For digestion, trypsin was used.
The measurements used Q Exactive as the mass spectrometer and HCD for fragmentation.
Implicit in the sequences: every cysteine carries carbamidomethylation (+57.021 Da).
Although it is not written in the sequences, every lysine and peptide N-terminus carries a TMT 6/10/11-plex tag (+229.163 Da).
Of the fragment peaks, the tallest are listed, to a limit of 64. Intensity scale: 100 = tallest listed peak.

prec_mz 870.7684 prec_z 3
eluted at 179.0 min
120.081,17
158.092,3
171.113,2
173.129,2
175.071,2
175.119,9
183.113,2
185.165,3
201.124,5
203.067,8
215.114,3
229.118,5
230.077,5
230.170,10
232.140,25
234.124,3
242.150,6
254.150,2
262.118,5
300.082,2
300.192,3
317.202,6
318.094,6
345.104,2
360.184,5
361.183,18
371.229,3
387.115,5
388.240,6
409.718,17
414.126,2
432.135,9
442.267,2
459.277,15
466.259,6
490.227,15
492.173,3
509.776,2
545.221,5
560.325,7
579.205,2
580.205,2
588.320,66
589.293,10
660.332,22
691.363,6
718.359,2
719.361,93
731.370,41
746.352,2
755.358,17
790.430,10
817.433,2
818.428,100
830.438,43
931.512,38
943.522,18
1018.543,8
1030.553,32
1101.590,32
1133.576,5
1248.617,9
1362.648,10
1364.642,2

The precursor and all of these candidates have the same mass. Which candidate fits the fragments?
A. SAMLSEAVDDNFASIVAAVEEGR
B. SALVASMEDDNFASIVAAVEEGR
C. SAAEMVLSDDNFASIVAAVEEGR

C; SAAEMVLSDDNFASIVAAVEEGR. b and y ions matched to peaks: 17 for A, 17 for B and 21 for C.

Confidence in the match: very high
Assigned peaks:
imm(F)	120.081
y1-NH3	158.092
int(VA)	171.113
int(LS-CO)	173.129
int(SD-CO)	175.071
y1	175.119
int(LS-H2O)	183.113
int(LS)	201.124
int(SD)	203.067
y2-NH3	215.114
int(VE)	229.118
int(DN)	230.077
tag ion	230.170
y2	232.140
int(NF-CO)	234.124
int(VAA)	242.150
int(NF)	262.118
int(SDD-H2O)	300.082
int(VLS)	300.192
b1	317.202
int(SDD)	318.094
int(DDN)	345.104
y3	361.183
int(ASIV)	371.229
b2	388.240
int(SDDN)	432.135
b3	459.277
y4	490.227
int(DDNF)	492.173
a4	560.325
b4	588.320
y5	589.293
y6	660.332
a5	691.363
b5	719.361
y7	731.370
a6	790.430
b6	818.428
y8	830.438
b7	931.512
y9	943.522
b8	1018.543
y10	1030.553
y11	1101.590
b9	1133.576
b11	1362.648